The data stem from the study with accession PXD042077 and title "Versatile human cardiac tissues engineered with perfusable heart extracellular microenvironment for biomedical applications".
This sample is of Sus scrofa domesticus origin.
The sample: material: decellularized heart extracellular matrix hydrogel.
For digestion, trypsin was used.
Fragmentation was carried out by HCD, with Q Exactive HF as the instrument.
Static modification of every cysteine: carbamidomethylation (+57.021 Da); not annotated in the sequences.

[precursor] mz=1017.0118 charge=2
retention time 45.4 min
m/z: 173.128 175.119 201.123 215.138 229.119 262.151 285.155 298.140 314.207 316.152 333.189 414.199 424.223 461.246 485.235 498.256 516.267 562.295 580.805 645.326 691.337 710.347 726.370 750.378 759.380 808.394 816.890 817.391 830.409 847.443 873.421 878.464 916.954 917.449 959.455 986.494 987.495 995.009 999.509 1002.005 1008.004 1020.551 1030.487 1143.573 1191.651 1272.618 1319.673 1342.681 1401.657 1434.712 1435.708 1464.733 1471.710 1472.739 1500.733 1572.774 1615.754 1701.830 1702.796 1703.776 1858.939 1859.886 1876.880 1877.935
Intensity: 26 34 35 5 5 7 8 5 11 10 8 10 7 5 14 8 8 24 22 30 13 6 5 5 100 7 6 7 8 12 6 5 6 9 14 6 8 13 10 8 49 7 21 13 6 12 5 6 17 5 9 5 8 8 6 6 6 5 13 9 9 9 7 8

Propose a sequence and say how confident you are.
1. SLLSDVEELAERETQASR	99%

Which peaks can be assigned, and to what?
175.119 y1, 262.151 y2, 333.189 y3, 461.246 y4, 562.295 y5, 691.337 y6, 847.443 y7, 580.805 y10^2, 645.326 y11^2, 759.380 y13^2, 816.890 y14^2, 916.954 y16^2, 201.123 b2, 314.207 b3, 516.267 b5, 873.421 b8, 1342.681 b12, 1572.774 b14, 830.409 y7-17, 959.455 y8-17, 1030.487 y9-17, 1143.573 y10-17, 1272.618 y11-17, 1401.657 y12-17, 1500.733 y13-17, 750.378 y13-18^2, 1615.754 y14-17, 1702.796 y15-17, 498.256 b5-18, 726.370 b7-18, 173.128 a2, 1008.004 precursor-18^2, 229.119 VE internal, 298.140 LSD-18 internal, 316.152 LSD internal, 817.391 y14^2 isotope, 917.449 y16^2 isotope